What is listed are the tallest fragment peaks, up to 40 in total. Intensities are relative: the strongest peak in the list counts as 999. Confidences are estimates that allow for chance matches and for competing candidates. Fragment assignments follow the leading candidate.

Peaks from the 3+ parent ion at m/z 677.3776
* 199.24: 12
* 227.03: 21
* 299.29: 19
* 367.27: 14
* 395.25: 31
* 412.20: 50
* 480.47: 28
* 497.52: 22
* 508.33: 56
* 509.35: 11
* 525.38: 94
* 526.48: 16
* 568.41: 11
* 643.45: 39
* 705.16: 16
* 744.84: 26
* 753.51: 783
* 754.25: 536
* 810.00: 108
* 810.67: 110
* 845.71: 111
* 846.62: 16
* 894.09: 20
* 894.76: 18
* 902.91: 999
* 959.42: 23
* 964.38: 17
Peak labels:
- 753.51: y_13++
- 810.00: y_14++ +L
- 845.71: y_15++ +A
- 902.91: y_16++ +N
- 959.42: y_17++ +L
- 227.03: b_2 +LL
- 412.20: b_4 +NA
- 525.38: b_5 +L
- 395.25: b_4-NH3
- 508.33: b_5-NH3
- 509.35: b_5-NH3 M+1
- 526.48: b_5 M+1
Putative IDs:
1. LLNALPASDKFNWVNLSK - 0.90
Calculated mass: 2029.0997 Da
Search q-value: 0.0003
Source protein: Tyrosinase (GGE66_006743, A0A7W7E3W6)
Residues the ladder does not order: P6-K18

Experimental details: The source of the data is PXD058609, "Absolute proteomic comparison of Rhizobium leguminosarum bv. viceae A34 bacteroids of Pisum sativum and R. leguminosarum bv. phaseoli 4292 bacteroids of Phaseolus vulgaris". The digest was prepared with trypsin. Setup: LTQ Orbitrap, CID. The fragment scans are low resolution (about ±0.5 m/z).